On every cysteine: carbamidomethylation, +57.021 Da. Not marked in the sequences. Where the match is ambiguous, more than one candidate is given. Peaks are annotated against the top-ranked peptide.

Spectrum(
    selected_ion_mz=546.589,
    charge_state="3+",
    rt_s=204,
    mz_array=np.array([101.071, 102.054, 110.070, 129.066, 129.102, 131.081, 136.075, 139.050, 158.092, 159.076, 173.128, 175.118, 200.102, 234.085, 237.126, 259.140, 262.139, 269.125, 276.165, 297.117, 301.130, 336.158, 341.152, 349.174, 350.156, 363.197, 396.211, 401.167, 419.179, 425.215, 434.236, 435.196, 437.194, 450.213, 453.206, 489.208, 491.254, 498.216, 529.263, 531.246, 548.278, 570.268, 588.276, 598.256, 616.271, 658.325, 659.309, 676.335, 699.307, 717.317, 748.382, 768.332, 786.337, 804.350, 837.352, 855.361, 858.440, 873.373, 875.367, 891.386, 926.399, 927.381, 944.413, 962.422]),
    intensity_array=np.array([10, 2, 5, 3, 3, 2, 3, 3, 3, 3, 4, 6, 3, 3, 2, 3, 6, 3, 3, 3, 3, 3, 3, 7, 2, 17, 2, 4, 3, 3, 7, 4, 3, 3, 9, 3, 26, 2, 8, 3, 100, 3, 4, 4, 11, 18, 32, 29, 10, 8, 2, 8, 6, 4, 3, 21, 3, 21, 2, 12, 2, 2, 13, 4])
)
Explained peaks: 101.07 (immonium Q) | 102.05 (a(1)) | 110.07 (immonium H) | 129.07 (internal GA) | 131.08 (internal SA-28) | 136.08 (immonium Y) | 158.09 (y(1)-17) | 159.08 (internal SA) | 175.12 (y(1)) | 200.10 (internal AQ) | 237.13 (y(5)-18^2) | 259.14 (y(2)-17) | 276.17 (y(2)) | 301.13 (internal HY) | 350.16 (b(6)-18^2) | 363.20 (y(3)) | 425.22 (a(4)) | 434.24 (y(4)) | 435.20 (b(4)-18) | 437.19 (b(8)-18^2) | 453.21 (b(4)) | 489.21 (internal HYTS) | 491.25 (y(5)) | 531.25 (y(6)-17) | 548.28 (y(6)) | 588.28 (a(5)) | 598.26 (b(5)-18) | 616.27 (b(5)) | 658.33 (y(7)-18) | 659.31 (y(7)-17) | 676.34 (y(7)) | 699.31 (b(6)-18) | 717.32 (b(6)) | 786.34 (b(7)-18) | 804.35 (b(7)) | 873.37 (b(8)-18) | 891.39 (b(8)) | 944.41 (b(9)-18) | 962.42 (b(9))
Top candidate: ESVHYTSSAQGGASTR
Est. probability: 99%
Modifications: none; Chemical formula: C66H104N22O27; Calculated monoisotopic mass: 1636.7441 Da; Bond coverage: 12 of 15; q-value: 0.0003

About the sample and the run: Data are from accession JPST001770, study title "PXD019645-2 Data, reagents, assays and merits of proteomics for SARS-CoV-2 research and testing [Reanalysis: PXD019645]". Enzymatic digestion was performed using trypsin. These spectra were measured on Orbitrap Fusion Lumos.